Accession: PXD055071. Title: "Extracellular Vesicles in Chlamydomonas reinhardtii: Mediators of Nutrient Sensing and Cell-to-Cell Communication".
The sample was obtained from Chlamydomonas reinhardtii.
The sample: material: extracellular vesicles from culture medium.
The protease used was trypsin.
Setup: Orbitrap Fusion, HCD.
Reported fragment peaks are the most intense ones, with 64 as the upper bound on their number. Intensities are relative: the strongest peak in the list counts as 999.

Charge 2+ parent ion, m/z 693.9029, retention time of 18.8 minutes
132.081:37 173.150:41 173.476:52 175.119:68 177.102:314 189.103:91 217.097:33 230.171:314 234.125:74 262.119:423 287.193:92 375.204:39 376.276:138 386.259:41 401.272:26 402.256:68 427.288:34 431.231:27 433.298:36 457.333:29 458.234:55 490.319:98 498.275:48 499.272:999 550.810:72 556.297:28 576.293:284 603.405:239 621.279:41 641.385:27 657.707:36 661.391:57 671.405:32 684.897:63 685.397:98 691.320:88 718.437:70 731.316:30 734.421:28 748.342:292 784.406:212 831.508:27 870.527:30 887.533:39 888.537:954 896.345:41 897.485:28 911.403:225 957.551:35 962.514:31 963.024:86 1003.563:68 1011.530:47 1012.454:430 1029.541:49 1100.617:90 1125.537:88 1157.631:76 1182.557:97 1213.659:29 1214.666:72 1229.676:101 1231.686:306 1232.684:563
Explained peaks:
| m/z | ion |
|---|---|
| 376.28 | y(1) |
| 490.32 | y(2) |
| 603.41 | y(3) |
| 718.44 | y(4) |
| 831.51 | y(5) |
| 888.54 | y(6) |
| 1003.56 | y(7) |
| 1100.62 | y(8) |
| 550.81 | y(8)^2 |
| 287.19 | b(1) |
| 499.27 | b(3) |
| 556.30 | b(4) |
| 784.41 | b(6) |
| 897.49 | b(7) |
| 1011.53 | b(8) |
| 870.53 | y(6)-H2O |
| 684.90 | precursor-H2O^2 |
| 685.40 | precursor-NH3^2 |
| 230.17 | whole tag |
Matches:
1. [+229.1629]-GPN[+0.9840]GLDLNK[+229.1629]: 0.99
PTMs: a TMT 6/10/11-plex tag on the N-terminus, deamidation on N3 and a TMT 6/10/11-plex tag on K9 | Chemical formula: C55[13C]8H105N13[15N]2O19 | Calculated mass: 1385.7920 Da | Error: -0.6 ppm | Share of listed intensity explained: 44% | Bond coverage: 8 of 8 | Residues whose order the peaks leave open: none